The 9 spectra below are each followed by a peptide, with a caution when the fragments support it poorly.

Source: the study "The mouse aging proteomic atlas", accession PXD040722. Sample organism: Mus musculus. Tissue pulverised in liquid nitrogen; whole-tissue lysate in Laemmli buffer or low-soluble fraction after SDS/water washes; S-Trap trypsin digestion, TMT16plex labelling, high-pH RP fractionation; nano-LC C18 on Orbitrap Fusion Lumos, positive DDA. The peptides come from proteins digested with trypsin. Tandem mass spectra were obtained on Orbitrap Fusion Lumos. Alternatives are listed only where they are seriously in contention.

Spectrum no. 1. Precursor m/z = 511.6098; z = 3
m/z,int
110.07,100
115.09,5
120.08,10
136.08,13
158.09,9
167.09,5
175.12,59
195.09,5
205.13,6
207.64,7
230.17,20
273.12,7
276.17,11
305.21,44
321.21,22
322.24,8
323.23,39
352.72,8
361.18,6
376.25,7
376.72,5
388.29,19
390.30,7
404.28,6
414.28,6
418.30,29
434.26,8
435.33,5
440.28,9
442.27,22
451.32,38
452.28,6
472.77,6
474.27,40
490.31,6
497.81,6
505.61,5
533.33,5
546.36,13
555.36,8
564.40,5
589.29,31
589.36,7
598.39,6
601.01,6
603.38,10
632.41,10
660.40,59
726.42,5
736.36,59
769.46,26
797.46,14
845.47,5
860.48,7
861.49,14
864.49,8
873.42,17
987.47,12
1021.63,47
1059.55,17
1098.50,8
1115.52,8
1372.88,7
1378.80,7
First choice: (tmtpro)-LQGGHFDLADR (confidence 0.99)
Labelled peaks:
m/z 110.07: imm. H
m/z 120.08: imm. F
m/z 158.09: y1-17
m/z 167.09: internal GH-28
m/z 175.12: y1
m/z 195.09: internal GH
m/z 273.12: y2-17
m/z 305.21: tag ion
m/z 361.18: y3
m/z 390.30: a1
m/z 418.30: b1
m/z 472.77: b6(2+)
m/z 474.27: y4
m/z 505.61: precursor-18(3+)
m/z 546.36: b2
m/z 589.29: y5
m/z 603.38: b3
m/z 632.41: a4
m/z 660.40: b4
m/z 736.36: y6
m/z 769.46: a5
m/z 797.46: b5
m/z 873.42: y7
m/z 987.47: y9
m/z 1059.55: b7
m/z 1098.50: y10-17
m/z 1115.52: y10

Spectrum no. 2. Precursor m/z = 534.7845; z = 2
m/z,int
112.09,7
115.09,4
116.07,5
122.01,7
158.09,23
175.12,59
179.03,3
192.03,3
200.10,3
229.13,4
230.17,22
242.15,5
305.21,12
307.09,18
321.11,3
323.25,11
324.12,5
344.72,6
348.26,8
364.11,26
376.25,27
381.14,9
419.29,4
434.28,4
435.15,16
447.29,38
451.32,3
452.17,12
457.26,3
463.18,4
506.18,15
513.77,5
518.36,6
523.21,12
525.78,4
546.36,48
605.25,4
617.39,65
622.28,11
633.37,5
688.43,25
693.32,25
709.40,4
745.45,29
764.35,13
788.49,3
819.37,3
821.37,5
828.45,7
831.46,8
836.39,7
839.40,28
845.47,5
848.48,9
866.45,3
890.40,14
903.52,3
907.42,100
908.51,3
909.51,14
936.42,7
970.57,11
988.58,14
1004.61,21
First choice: [+304.2071]-AAVAAGC[+45.9877]R (confidence 0.90)
Labelled peaks:
m/z 112.09: imm. R-17
m/z 158.09: y1-17
m/z 175.12: y1
m/z 200.10: internal AAG
m/z 242.15: internal AVA
m/z 305.21: tag ion
m/z 307.09: y2-17
m/z 324.12: y2
m/z 348.26: a1
m/z 364.11: y3-17
m/z 376.25: b1
m/z 381.14: y3
m/z 419.29: a2
m/z 435.15: y4-17
m/z 447.29: b2
m/z 452.17: y4
m/z 506.18: y5-17
m/z 518.36: a3
m/z 523.21: y5
m/z 525.78: precursor-18(2+)
m/z 546.36: b3
m/z 605.25: y6-17
m/z 617.39: b4
m/z 622.28: y6
m/z 688.43: b5
m/z 693.32: y7
m/z 745.45: b6

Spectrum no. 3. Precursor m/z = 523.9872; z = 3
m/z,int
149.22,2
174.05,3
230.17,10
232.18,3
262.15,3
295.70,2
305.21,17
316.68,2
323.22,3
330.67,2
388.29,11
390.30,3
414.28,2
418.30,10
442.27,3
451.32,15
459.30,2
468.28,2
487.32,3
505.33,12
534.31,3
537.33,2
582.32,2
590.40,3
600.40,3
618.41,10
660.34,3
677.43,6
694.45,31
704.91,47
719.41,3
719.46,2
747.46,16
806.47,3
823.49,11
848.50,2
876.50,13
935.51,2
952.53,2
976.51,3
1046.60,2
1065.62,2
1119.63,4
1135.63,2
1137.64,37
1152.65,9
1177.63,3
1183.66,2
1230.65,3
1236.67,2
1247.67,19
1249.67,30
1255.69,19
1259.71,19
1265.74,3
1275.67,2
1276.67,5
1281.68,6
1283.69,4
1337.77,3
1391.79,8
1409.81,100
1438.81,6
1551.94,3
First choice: (tmtpro)-LSLEESRK(tmtpro) (confidence 0.99)
Labelled peaks:
m/z 295.70: y2-17(2+)
m/z 305.21: tag ion
m/z 390.30: a1
m/z 418.30: b1
m/z 451.32: y1
m/z 487.32: b2-18
m/z 505.33: b2
m/z 590.40: y2-17
m/z 600.40: b3-18
m/z 618.41: b3
m/z 677.43: y3-17
m/z 694.45: y3
m/z 719.46: a4
m/z 747.46: b4
m/z 806.47: y4-17
m/z 823.49: y4
m/z 848.50: a5
m/z 876.50: b5
m/z 935.51: y5-17
m/z 952.53: y5
m/z 1065.62: y6
m/z 1119.63: b7
m/z 1135.63: y7-17
m/z 1152.65: y7

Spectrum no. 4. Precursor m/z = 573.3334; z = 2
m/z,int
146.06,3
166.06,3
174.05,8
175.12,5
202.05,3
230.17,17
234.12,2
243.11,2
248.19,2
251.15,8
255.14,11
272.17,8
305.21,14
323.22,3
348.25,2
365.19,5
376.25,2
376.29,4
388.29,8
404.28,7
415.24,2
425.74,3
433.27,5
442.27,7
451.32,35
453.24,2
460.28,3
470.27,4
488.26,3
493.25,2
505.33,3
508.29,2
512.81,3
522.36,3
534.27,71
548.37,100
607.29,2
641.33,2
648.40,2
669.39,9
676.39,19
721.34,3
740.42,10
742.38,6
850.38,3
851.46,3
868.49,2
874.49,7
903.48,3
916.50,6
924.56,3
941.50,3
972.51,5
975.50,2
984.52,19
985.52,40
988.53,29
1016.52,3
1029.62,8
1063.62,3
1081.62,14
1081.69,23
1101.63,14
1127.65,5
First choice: (tmtpro)-VTGNPTPR (confidence 0.90)
Labelled peaks:
m/z 175.12: y1
m/z 255.14: y2-17
m/z 272.17: y2
m/z 305.21: tag ion
m/z 376.29: a1
m/z 404.28: b1
m/z 453.24: y4-17
m/z 470.27: y4
m/z 505.33: b2
m/z 641.33: y6
m/z 648.40: a4
m/z 676.39: b4
m/z 742.38: y7
m/z 874.49: b6

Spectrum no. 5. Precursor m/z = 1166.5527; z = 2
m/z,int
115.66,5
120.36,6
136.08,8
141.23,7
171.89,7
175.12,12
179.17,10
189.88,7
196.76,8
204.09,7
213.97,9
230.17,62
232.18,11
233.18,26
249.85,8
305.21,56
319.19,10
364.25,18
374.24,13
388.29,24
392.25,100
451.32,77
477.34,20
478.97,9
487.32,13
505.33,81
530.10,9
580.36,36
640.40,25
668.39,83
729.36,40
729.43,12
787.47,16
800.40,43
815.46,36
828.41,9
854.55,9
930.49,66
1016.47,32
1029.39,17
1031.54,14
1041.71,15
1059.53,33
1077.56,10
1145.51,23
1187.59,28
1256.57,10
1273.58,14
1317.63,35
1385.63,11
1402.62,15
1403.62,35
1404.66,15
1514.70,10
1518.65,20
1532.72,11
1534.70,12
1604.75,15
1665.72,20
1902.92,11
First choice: [+304.2071]-SLYFDEQESEAC[+45.9877]EK[+304.2071] (confidence 0.90)
Labelled peaks:
m/z 136.08: imm. Y
m/z 305.21: tag ion
m/z 364.25: a1
m/z 392.25: b1
m/z 451.32: y1
m/z 477.34: a2
m/z 487.32: b2-18
m/z 505.33: b2
m/z 580.36: y2
m/z 640.40: a3
m/z 668.39: b3
m/z 729.36: y3
m/z 787.47: a4
m/z 800.40: y4
m/z 815.46: b4
m/z 930.49: b5
m/z 1016.47: y6
m/z 1031.54: a6
m/z 1059.53: b6
m/z 1145.51: y7
m/z 1187.59: b7
m/z 1273.58: y8
m/z 1402.62: y9
m/z 1514.70: b10-18
m/z 1532.72: b10

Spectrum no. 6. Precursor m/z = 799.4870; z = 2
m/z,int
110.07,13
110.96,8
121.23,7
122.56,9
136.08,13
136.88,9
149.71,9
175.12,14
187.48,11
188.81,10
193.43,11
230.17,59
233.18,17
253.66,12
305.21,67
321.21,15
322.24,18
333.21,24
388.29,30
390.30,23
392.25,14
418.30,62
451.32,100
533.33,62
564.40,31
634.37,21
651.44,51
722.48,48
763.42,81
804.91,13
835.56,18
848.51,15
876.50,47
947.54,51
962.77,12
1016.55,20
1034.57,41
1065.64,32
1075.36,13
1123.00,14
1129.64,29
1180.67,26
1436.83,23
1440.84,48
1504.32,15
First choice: (tmtpro)-IDTEIASLK(tmtpro) (confidence 0.99)
Labelled peaks:
m/z 305.21: tag ion
m/z 390.30: a1
m/z 418.30: b1
m/z 451.32: y1
m/z 533.33: b2
m/z 564.40: y2
m/z 634.37: b3
m/z 651.44: y3
m/z 722.48: y4
m/z 763.42: b4
m/z 835.56: y5
m/z 848.51: a5
m/z 876.50: b5
m/z 947.54: b6
m/z 1016.55: b7-18
m/z 1034.57: b7
m/z 1065.64: y7
m/z 1129.64: b8-18
m/z 1180.67: y8

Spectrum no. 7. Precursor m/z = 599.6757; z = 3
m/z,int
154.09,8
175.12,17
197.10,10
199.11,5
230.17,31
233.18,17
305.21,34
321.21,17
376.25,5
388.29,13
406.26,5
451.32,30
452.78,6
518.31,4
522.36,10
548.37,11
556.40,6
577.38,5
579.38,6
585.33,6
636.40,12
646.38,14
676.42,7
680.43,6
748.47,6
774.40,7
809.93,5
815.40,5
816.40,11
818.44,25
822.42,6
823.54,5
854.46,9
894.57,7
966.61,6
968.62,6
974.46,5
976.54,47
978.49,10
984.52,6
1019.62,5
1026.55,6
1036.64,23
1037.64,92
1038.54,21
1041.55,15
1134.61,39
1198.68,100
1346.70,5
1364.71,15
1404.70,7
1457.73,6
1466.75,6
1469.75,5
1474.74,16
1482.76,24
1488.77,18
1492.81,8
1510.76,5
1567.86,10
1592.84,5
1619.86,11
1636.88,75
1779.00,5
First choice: (tmtpro)-TTRPTDGQGQK(tmtpro) (confidence 0.99)
Labelled peaks:
m/z 305.21: tag ion
m/z 406.26: b1
m/z 451.32: y1
m/z 579.38: y2
m/z 636.40: y3
m/z 646.38: b3-17
m/z 976.54: b6
m/z 1134.61: y8
m/z 1346.70: b10

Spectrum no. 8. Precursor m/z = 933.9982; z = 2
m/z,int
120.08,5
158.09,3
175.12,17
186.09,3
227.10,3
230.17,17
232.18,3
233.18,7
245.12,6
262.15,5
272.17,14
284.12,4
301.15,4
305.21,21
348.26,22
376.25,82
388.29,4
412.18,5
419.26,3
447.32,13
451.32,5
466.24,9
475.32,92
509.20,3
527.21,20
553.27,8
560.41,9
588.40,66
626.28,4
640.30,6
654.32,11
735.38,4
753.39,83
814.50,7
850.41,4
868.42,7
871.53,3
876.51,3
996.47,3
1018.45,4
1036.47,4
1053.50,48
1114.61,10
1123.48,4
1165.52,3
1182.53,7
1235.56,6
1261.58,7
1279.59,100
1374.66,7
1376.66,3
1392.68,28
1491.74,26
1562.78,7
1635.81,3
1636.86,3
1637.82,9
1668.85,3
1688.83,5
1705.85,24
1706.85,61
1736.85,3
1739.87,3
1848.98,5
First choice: (tmtpro)-AVLPEGQDVTSGFSR (confidence 0.99)
Labelled peaks:
m/z 120.08: imm. F
m/z 158.09: y1-17
m/z 175.12: y1
m/z 186.09: internal GQ
m/z 227.10: internal PE
m/z 245.12: y2-17
m/z 262.15: y2
m/z 284.12: internal PEG
m/z 305.21: tag ion
m/z 348.26: a1
m/z 376.25: b1
m/z 412.18: internal PEGQ
m/z 447.32: a2
m/z 466.24: y4
m/z 475.32: b2
m/z 527.21: internal PEGQD
m/z 553.27: y5
m/z 560.41: a3
m/z 588.40: b3
m/z 626.28: internal PEGQDV
m/z 640.30: y12(2+)
m/z 654.32: y6
m/z 735.38: y7-18
m/z 753.39: y7
m/z 814.50: b5
m/z 850.41: y8-18
m/z 868.42: y8
m/z 871.53: b6
m/z 996.47: y9
m/z 1036.47: y10-17
m/z 1053.50: y10
m/z 1114.61: b8
m/z 1182.53: y11
m/z 1261.58: y12-18
m/z 1279.59: y12
m/z 1374.66: y13-18
m/z 1392.68: y13
m/z 1491.74: y14

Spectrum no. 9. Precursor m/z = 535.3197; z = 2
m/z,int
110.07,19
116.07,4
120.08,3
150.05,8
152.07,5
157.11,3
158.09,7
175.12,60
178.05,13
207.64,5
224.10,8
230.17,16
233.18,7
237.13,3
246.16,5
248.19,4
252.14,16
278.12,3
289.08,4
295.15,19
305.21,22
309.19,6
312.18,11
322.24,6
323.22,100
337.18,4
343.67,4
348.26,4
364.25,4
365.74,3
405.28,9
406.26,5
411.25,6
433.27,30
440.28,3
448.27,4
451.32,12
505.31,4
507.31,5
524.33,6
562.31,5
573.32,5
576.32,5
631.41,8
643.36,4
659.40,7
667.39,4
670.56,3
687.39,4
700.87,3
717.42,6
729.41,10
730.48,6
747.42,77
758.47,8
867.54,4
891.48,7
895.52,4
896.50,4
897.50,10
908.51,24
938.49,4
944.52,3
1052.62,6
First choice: unassigned